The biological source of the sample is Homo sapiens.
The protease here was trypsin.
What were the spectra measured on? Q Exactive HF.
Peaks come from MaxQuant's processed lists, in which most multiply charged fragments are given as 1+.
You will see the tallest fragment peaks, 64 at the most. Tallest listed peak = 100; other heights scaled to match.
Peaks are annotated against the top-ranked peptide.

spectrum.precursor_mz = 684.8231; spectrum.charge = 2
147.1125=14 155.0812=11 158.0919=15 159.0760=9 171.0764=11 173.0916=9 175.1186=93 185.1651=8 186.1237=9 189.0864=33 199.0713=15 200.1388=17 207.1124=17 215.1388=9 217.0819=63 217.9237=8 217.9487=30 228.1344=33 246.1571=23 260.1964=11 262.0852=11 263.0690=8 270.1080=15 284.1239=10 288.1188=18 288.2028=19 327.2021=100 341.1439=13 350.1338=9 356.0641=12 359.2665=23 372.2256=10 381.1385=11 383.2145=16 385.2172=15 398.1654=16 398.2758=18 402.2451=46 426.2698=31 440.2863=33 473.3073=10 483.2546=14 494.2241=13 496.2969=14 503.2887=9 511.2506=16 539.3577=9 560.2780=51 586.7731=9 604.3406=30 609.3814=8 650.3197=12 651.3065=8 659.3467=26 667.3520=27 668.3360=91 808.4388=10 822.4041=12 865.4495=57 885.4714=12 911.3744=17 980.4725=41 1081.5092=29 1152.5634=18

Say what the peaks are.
{"y1": 175.1186, "y2": 288.2028, "y4": 503.2887, "y5": 604.3406, "y8": 865.4495, "y9": 980.4725, "y11": 1152.5634, "b2": 217.0819, "b3": 288.1188, "y1-NH3": 158.0919, "b2-H2O": 199.0713, "b3-H2O": 270.1080, "a2": 189.0864}

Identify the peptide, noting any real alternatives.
{"SEATDGGFTSQIR": 0.99}

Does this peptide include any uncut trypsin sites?
The peptide contains none.